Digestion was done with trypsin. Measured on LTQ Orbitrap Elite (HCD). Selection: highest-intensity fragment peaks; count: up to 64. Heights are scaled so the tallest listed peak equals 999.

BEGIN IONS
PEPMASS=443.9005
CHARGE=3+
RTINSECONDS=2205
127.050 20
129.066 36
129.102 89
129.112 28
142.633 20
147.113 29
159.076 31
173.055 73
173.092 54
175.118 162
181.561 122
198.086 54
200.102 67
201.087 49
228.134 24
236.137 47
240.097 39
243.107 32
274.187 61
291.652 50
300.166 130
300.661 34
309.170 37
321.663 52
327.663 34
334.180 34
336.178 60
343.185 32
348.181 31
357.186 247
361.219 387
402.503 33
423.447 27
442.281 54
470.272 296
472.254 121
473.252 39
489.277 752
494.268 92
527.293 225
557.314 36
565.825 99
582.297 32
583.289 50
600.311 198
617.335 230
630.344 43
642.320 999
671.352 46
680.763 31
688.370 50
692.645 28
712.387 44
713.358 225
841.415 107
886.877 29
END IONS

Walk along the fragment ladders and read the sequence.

The precursor sits at m/z 443.9005 with charge 3+, so the neutral mass is 1328.680 Da.

y-ion series, C-terminus onward, starting at 19.018 (water plus a proton):
y1 175.118: +156.100 = R
y2 274.187: +99.069 = V
y3 361.219: +87.032 = S
y4 489.277: +128.058 = Q
y5 617.335: +128.058 = Q
y6 688.370: +71.035 = A
Final y -> MH+: 641.32 = a gap of unknown composition

b series, read from the N-terminus, starting from a proton (1.007):
b(n) 357.186: +356.179 = a gap of unknown composition
b(n) 470.272: +113.086 = L/I
b(n) 527.293: +57.021 = G
b(n) 642.320: +115.027 = D
b(n) 713.358: +71.038 = A
b(n) 841.415: +128.057 = Q

These steps get as far as {356.179}LGDAQQSVR, leaving the gaps open. Leu and Ile weigh the same, so both are written L.

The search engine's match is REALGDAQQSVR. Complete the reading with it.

Gap 356.179 -> REA (356.181)
Its calculated mass is 1328.680 Da, and the precursor gives 1328.680.

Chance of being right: 99%
Peak identities: 642.320: b6, 489.277: y4, 361.219: y3, 470.272: b4, 357.186: b3, 617.335: y5, 527.293: b5, 713.358: b7, 600.311: y5-17, 175.118: y1, 300.166: y5-18(2+), 472.254: y4-17, 841.415: b8, 173.055: int(GD), 200.102: int(AQ), 274.187: y2, 336.178: y6-17(2+), 173.092: int(EA-28), 321.663: b6(2+), 688.370: y6, 201.087: int(EA), 236.137: y4-18(2+), 671.352: y6-17, 309.170: y5(2+), 300.661: y5-17(2+), 129.112: a1